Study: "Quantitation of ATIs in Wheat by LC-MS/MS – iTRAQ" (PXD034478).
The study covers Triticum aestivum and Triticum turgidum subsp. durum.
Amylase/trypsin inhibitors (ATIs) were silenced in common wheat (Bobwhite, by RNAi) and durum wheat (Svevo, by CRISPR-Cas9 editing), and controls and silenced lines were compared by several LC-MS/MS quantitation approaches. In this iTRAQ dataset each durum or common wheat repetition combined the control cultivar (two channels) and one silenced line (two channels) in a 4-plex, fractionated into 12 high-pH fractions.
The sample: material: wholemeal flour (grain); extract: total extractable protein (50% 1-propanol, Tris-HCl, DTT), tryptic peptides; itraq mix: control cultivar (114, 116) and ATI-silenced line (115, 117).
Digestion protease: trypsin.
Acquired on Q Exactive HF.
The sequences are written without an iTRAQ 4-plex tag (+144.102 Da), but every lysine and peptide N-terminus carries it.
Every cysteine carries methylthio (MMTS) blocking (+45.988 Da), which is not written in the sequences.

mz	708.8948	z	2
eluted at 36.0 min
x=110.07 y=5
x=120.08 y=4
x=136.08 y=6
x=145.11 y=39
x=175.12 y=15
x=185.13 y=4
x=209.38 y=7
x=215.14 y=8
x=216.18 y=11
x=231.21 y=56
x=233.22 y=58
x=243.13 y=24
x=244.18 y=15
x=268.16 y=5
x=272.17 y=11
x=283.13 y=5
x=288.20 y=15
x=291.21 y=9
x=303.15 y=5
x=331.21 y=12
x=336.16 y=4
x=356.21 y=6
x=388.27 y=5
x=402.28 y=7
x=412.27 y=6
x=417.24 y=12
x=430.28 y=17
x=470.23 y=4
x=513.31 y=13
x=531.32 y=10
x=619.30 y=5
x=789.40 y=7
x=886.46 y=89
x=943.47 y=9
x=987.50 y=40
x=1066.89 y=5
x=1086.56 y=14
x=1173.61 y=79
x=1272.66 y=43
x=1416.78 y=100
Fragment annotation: y1 +R (175.12), y2 +I (288.20), y3 +E (417.24), y5 +SD (619.30), y7 +GI (789.40), y8 +P (886.46), y9 +T (987.50), y10 +V (1086.56), y11 +S (1173.61), b1 +V (244.18), b2 +S (331.21), b3 +V (430.28), b4 +T (531.32), b3-H2O (412.27), b4-H2O (513.31), a1 (216.18), a3 (402.28), precursor (1416.78), int. EI-CO (215.14), int. EI (243.13), int. PGI (268.16), int. PGISD (470.23), tag ion (145.11)
Peptide: VSVTPGISDEIR
Match probability: 99%
Lower-ranked matches: -
Modifications: only the fixed ones; Formula: C58[13C]3H105N16[15N]O21; Theoretical neutral mass: 1415.7742 Da; Precursor mass error: +0.6 ppm; Intensity explained: 69%; Bond coverage: 9 of 11; Observed mass: 1415.775 Da; Order not fixed by the main ion series: G6-I7, S8-D9